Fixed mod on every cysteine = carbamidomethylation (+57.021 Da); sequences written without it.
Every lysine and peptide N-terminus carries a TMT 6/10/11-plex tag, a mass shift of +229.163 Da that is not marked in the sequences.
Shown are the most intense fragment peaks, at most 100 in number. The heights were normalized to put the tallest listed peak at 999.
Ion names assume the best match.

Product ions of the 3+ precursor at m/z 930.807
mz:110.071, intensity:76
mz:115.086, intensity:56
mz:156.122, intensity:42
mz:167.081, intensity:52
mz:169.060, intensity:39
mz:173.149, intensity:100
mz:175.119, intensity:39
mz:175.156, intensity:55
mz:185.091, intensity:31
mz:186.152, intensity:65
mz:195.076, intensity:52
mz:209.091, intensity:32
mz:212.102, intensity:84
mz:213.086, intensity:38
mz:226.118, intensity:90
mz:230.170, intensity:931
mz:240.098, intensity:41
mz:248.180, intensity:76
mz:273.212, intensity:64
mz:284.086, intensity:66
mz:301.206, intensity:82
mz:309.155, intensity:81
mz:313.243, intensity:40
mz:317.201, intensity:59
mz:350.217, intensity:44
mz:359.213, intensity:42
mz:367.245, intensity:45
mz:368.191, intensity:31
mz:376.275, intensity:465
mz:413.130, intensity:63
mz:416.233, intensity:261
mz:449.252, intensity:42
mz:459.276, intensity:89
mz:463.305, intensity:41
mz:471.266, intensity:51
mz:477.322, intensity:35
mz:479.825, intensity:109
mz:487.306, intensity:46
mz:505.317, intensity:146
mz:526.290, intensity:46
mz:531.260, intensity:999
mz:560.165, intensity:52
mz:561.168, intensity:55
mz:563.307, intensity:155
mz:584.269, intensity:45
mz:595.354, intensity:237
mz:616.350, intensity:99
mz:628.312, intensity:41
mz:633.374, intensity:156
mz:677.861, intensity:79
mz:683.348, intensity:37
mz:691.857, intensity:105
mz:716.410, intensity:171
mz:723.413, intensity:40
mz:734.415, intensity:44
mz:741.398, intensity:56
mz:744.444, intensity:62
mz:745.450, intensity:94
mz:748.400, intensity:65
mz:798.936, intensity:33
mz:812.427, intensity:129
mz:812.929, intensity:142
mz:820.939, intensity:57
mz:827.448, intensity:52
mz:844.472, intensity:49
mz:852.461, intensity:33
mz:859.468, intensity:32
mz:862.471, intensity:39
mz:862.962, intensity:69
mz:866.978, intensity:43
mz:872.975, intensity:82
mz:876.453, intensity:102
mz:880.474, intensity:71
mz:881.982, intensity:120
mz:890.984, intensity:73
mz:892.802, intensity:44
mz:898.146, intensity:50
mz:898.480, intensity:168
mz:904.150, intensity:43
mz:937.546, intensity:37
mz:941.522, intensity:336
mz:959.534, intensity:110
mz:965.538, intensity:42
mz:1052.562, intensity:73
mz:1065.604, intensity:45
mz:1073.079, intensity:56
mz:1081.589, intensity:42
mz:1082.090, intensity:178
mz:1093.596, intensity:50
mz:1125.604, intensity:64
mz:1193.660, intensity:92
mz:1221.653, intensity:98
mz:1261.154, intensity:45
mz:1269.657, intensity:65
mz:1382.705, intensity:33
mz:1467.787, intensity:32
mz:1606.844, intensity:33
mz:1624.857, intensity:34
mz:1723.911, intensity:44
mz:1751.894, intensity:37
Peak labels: DP-28 internal 185.091, DP internal 213.086, QP internal 226.118, cleaved tag 230.170, a1 273.212, b1 301.206, PLR internal 367.245, y1 376.275, b2 416.233, b6^2+ 449.252, y6-98^2+ 471.266, y2-18 487.306, y2 505.317, b3 531.260, b8^2+ 563.307, PLRLD internal 595.354, y3-17 616.350, b4 628.312, y3 633.374, b10-17^2+ 683.348, b10^2+ 691.857, y4-98 716.410, PLRLDQ internal 723.413, b5 741.398, b11^2+ 748.400, b12^2+ 812.427, b12^2+ M+1 812.929, y5-98 844.472, b13^2+ 876.453, b6-17 880.474, precursor-98^3+ 898.146, y6-98 941.522, y16-98^2+ 1081.589, b8 1125.604, b10 1382.705, a13 1723.911, b13 1751.894
Putative peptide: ADDPLRLDQELQQPQT(ph)QEK - 99%
Mods: phosphorylation on T16
Elemental formula: C110[13C]8H195N30[15N]2O43P
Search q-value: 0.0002
Protein: TP53-binding protein 1 (TP53BP1, Q12888)
Organism: Homo sapiens
Observed mass: 2789.399 Da
Stretches of unproven order: L7-D8, Q9-E10, P14-T16

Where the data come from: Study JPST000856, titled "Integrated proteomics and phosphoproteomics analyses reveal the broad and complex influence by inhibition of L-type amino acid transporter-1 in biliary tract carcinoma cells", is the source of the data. The biological source of the sample is Homo sapiens. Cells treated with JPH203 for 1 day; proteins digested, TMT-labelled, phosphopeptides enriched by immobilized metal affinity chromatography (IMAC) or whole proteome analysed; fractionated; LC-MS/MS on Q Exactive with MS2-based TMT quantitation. Conditions of this sample: strain: HuCCT1; material: biliary tract cancer cells; extract: IMAC phosphopeptide enrichment. The enzyme used for digestion was trypsin. The instrument was Q Exactive.